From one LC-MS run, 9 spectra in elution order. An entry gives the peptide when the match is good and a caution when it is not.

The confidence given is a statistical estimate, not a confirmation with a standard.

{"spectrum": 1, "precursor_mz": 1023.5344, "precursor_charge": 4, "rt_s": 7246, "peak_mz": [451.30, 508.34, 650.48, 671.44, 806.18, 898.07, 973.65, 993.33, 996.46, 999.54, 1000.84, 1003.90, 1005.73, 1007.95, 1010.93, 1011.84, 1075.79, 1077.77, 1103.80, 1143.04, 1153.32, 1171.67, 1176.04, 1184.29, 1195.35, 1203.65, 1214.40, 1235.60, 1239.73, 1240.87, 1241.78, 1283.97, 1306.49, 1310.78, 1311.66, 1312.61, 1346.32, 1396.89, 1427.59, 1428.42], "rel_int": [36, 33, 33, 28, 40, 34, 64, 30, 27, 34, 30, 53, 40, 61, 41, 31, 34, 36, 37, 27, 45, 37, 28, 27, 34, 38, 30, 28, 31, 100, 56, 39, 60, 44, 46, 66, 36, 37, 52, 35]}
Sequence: [+304.2071]-GLQPVPDEEVIELYGGTQHIPLYQM[+15.9949]SGFYGK[+304.2071] selected as M+1
How sure: 45%
Lower-ranked matches: [+304.2071]-GLQPVPDEEVIELYGGTQH[+15.9949]IPLYQMSGFYGK[+304.2071] selected as M+1, probability 10%
These differ only in where the modification sits.
Precursor neutral mass: 4090.108 Da (M+1 peak)
Peak labels, taking the likeliest candidate: 451.30 y1, 508.34 y2, 671.44 y3, 806.18 y11^2+ or b12^2+, 1000.84 b16^2+, 1176.04 b19-17^2+ or y18-17^2+, 1184.29 y18^2+ or b19^2+, 1240.87 y19^2+ or b20^2+, 1427.59 b23^2+

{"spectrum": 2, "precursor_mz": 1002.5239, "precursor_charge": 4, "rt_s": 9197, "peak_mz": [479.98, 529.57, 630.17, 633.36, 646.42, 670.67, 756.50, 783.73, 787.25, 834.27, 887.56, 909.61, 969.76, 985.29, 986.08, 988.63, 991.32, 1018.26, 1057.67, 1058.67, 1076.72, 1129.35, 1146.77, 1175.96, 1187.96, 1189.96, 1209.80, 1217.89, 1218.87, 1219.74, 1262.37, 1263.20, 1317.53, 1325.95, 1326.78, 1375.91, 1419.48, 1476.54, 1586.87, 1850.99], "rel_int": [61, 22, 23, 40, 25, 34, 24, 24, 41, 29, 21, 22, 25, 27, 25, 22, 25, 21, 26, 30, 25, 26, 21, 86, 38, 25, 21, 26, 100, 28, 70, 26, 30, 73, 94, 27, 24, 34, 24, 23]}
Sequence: [+304.2071]-AQAALQAVNSVQSGNLALAASAAAVDAGMAMAGQSPVLR, carrying a sodium ion in place of a proton (+21.982 Da) at an undetermined site
How sure: 40%
Precursor neutral mass: 4006.066 Da
Peak labels: 479.98 y9^2+ or b7^2+, 529.57 b8^2+, 646.42 b4, 756.50 y7, 787.25 b13^2+, 834.27 y17^2+, 887.56 b6, 1057.67 b8, 1189.96 y25^2+, 1217.89 y26^2+ or y12, 1325.95 y28^2+

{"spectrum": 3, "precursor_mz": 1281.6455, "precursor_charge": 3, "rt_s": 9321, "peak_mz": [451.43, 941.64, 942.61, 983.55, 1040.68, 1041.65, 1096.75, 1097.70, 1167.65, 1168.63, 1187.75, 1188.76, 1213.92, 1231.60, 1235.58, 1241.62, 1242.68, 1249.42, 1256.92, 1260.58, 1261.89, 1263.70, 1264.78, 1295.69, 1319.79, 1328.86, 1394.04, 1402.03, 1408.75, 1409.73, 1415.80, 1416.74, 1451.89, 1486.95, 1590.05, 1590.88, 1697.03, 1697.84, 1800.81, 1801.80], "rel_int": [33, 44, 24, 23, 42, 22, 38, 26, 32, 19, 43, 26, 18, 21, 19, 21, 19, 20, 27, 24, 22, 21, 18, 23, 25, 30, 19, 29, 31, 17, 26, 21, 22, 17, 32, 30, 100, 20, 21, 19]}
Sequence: [+304.2071]-SEM[+15.9949]ESVLAQLDNYGQQ[+0.9840]ELADLFVNYNVK[+304.2071]
How sure: 30%
Lower-ranked matches: [+304.2071]-SEM[+15.9949]ESVLAQLDN[+0.9840]YGQQELADLFVNYNVK[+304.2071], probability 25%; [+304.2071]-SEM[+15.9949]ESVLAQLDNYGQ[+0.9840]QELADLFVNYNVK[+304.2071], probability 25%
These differ only in where the modification sits.
Precursor neutral mass: 3841.915 Da
Peak labels, taking the likeliest candidate: 451.43 y1, 941.64 y5, 942.61 y5 M+1, 983.55 b6, 1040.68 y6, 1041.65 y6 M+1, 1096.75 b7, 1097.70 b7 M+1, 1167.65 b8, 1168.63 b8 M+1, 1187.75 y7, 1188.76 y7 M+1, 1295.69 b9, 1319.79 b21-18^2+, 1328.86 b21^2+, 1408.75 b10, 1409.73 b10 M+1, 1415.80 y9, 1416.74 y9 M+1, 1451.89 b23^2+, 1486.95 y10, 1590.05 b25^2+, 1697.03 b27^2+, 1800.81 b13, 1801.80 b13 M+1

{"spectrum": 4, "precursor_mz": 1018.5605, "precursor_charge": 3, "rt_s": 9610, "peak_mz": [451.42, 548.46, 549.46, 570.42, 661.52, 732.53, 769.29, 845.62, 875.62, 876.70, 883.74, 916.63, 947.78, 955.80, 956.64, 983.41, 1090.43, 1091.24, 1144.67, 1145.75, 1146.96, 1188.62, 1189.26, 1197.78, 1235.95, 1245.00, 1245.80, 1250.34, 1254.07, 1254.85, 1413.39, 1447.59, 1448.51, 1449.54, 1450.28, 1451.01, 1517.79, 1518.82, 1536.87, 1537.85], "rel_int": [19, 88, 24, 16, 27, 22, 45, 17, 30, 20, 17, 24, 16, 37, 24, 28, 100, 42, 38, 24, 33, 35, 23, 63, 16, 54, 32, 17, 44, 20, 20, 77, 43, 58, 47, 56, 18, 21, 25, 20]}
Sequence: [+304.2071]-NLEALALDLMEPEQAVDLTLPK[+304.2071] plus a sodium ion in place of a proton (+21.982 Da), site not determined
How sure: 40%
Precursor neutral mass: 3052.660 Da
Peak labels: 451.42 y1, 548.46 y2, 549.46 y2 M+1, 661.52 y3, 732.53 b4, 769.29 y11^2+, 845.62 b5, 875.62 y5, 876.70 y5 M+1, 883.74 b13^2+, 916.63 b6, 947.78 b14^2+, 955.80 y14^2+, 983.41 b15^2+, 1090.43 b17^2+, 1144.67 b8, 1145.75 b8 M+1, 1146.96 b18^2+, 1245.00 b20-18^2+, 1254.07 b20^2+, 1517.79 b11, 1536.87 y11, 1537.85 y11 M+1

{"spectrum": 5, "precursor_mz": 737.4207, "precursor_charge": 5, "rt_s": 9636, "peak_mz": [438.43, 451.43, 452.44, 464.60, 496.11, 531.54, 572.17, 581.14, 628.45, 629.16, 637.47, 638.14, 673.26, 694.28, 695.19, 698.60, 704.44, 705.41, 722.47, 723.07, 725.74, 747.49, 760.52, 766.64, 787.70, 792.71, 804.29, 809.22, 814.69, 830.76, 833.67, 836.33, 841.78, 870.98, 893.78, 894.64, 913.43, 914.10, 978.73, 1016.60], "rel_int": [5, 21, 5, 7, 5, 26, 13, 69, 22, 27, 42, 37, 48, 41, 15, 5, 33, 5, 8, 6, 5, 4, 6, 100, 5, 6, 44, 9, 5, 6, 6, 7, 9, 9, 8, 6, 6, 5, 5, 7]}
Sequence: [+304.2071]-TILLSIQSLLGEPNIDSPLNTHAAELWK[+304.2071] selected as M+1
How sure: 70%
Lower-ranked matches: [+304.2071]-TILLSIQSLLGEPNIDSPLN[+0.9840]THAAELWK[+304.2071], probability 10%
Either deamidation, or the instrument picked a heavier isotope.
Precursor neutral mass: 3682.067 Da (M+1 peak)
Peak labels, taking the likeliest candidate: 451.43 y1, 452.44 y1 M+1, 637.47 y2, 704.44 y16^3+, 841.78 y20^3+, 893.78 y13^2+

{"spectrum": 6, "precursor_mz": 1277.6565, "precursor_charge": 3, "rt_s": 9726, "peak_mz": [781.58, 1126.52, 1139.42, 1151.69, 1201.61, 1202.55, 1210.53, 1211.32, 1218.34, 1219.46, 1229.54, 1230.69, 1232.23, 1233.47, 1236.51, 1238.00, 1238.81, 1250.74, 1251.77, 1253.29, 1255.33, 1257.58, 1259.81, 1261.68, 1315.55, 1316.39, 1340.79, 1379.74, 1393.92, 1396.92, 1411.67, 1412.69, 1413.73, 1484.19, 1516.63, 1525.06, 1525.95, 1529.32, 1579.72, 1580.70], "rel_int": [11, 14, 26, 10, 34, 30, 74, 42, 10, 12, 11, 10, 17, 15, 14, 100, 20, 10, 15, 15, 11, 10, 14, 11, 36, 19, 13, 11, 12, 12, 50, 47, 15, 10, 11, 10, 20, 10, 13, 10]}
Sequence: [+304.2071]-M[+15.9949]YPTDDSAPLPAGTLDQPLFEVIQEAMQK[+304.2071] selected as M+1
How sure: 60%
Lower-ranked matches: [+304.2071]-M[+15.9949]YPTDDSAPLPAGTLDQ[+0.9840]PLFEVIQEAMQK[+304.2071], probability 25%
Either deamidation, or the instrument picked a heavier isotope.
Source protein: Glycogen debranching enzyme (AGL, P35573)
Precursor neutral mass: 3829.948 Da (M+1 peak)
Peak labels, taking the likeliest candidate: 781.58 y4, 1126.52 y17^2+, 1151.69 y7, 1201.61 b8, 1202.55 b8 M+1, 1210.53 y19^2+, 1250.74 y8, 1315.55 y21^2+, 1379.74 y9, 1396.92 b23^2+, 1411.67 b10, 1412.69 b10 M+1, 1579.72 b12, 1580.70 b12 M+1

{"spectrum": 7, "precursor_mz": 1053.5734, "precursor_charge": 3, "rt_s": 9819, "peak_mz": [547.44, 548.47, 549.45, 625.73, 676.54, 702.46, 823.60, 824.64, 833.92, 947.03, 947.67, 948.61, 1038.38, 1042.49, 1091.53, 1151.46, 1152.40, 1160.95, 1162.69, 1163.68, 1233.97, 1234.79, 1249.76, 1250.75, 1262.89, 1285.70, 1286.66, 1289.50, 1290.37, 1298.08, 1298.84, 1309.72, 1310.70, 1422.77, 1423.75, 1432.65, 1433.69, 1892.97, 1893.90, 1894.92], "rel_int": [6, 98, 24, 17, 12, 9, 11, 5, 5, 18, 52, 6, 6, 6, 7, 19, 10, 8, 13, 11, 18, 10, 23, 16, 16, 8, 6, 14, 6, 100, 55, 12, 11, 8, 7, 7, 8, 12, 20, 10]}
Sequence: [+304.2071]-ELAAEMAAAFLNENLP[+15.9949]ESIFGAPK[+304.2071] selected as M+1
How sure: 50%
Precursor neutral mass: 3157.698 Da (M+1 peak)
Peak labels: 547.44 b2, 548.47 y2, 549.45 y2 M+1, 676.54 y4, 823.60 y5, 833.92 b13^2+, 947.03 b15^2+, 1091.53 b8, 1162.69 b9, 1163.68 b9 M+1, 1309.72 b10, 1310.70 b10 M+1, 1422.77 b11, 1423.75 b11 M+1, 1892.97 b15

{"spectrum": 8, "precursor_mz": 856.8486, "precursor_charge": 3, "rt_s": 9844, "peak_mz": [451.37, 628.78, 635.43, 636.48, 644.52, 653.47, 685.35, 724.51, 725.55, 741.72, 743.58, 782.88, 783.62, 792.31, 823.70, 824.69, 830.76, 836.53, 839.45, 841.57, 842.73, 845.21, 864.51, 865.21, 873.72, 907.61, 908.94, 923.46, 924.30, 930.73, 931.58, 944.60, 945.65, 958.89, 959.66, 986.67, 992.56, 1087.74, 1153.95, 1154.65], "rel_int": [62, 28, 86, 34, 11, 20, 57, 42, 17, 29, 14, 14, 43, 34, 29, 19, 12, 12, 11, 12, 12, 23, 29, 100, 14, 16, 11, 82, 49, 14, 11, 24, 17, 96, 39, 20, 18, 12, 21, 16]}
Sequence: [+304.2071]-LLIVSNPVDILTYVAW[+15.9949]K[+304.2071]
How sure: 85%
Modified residues: a TMTpro tag on the N-terminus, oxidation on W16 and a TMTpro tag on K17
Error: +0.6 ppm
Precursor neutral mass: 2567.524 Da
Peak labels: 451.37 y1, 628.78 b9^2+, 635.43 y2-18, 636.48 y2-18 M+1, 644.52 b3, 653.47 y2, 685.35 b10^2+, 724.51 y3, 741.72 b11^2+, 743.58 b4, 792.31 b12^2+, 823.70 y4, 824.69 y4 M+1, 830.76 b5, 873.72 b13^2+, 923.46 b14^2+, 944.60 b6, 945.65 b6 M+1, 958.89 b15^2+, 986.67 y5, 1087.74 y6

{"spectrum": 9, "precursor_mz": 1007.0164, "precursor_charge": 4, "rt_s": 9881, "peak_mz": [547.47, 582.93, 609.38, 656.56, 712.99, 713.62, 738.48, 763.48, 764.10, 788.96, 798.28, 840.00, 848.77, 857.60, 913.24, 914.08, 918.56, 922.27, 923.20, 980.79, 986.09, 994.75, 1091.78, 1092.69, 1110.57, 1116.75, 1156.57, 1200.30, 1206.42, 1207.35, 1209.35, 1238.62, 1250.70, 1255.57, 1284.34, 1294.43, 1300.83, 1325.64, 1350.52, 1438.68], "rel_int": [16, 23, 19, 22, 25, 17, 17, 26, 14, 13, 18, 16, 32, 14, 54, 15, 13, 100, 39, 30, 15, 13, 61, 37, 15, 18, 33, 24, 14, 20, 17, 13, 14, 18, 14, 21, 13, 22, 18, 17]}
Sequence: [+304.2071]-GHPLGDIVAFLTSTEPQYGQGILSQDAWESLFSR selected as M+1
How sure: 75%
Lower-ranked matches: [+304.2071]-GHPLGDIVAFLTSTEPQ[+0.9840]YGQGILSQDAWESLFSR, probability 5%
Source protein: Fatty acid synthase (FASN, P49327)
Precursor neutral mass: 4024.036 Da (M+1 peak)
Peak labels, taking the likeliest candidate: 547.47 b8^2+, 582.93 b9^2+, 609.38 y5, 656.56 b10^2+, 712.99 b11^2+, 738.48 y6, 763.48 b12^2+, 857.60 b14^2+, 922.27 b15^2+, 994.75 b7, 1091.78 y19^2+, 1110.57 y9, 1238.62 y10, 1300.83 y23^2+, 1325.64 y11, 1350.52 b23^2+, 1438.68 y12

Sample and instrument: The origin of the sample is Homo sapiens. The sample: strain: HEK293T; material: cultured cells; extract: AHA-labelled newly synthesized proteins, streptavidin enrichment. The proteins underwent trypsin digestion. Fragment spectra were generated by CID and measured on Orbitrap Fusion Lumos. Fragment m/z values are accurate only to about 0.5.